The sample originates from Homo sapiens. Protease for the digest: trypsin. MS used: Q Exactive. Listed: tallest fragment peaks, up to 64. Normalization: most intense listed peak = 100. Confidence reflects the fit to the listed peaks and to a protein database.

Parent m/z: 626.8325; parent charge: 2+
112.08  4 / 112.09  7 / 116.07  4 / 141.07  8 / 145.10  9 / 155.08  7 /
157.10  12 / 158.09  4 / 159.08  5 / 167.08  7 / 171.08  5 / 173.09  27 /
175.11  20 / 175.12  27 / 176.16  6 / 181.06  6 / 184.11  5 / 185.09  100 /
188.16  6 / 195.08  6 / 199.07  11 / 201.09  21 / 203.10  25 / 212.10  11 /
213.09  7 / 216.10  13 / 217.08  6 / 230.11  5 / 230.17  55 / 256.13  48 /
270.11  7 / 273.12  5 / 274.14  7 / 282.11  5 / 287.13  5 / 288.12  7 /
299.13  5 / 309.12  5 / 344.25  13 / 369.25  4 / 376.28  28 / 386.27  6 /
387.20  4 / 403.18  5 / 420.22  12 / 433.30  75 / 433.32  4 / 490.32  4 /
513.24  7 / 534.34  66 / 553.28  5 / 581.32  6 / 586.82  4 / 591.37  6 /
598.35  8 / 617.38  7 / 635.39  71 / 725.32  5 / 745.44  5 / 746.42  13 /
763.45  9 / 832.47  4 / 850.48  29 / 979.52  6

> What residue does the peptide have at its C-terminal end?
Lysine (K).

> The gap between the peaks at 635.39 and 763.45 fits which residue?
The spacing of 128.06 matches glutamine (Q), whose residue mass is 128.06.

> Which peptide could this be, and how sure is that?
TTAESQTTGK[+229.1629] (secure)

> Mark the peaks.
y1 +K[+229.1629] = 376.28, y2 +G = 433.30, y3 +T = 534.34, y4 +T = 635.39, y5 +Q = 763.45, y6 +S = 850.48, y7 +E = 979.52, b2 +TT = 203.10, b3 +A = 274.14, b4 +E = 403.18, y4-H2O = 617.38, y5-H2O = 745.44, y5-NH3 = 746.42, y6-H2O = 832.47, b2-H2O = 185.09, b3-H2O = 256.13, a2 = 175.11, int. TG-H2O = 141.07, int. TA-CO = 145.10, int. TA-H2O = 155.08, int. TG = 159.08, int. TA = 173.09, int. ES-H2O = 199.07, int. AE = 201.09, int. QT-H2O = 212.10, int. SQ = 216.10, int. ES = 217.08, int. QT = 230.11, int. AES-H2O = 270.11, int. AES = 288.12, tag ion = 230.17

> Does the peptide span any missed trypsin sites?
The peptide contains none.

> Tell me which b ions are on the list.
b2, b3 and b4.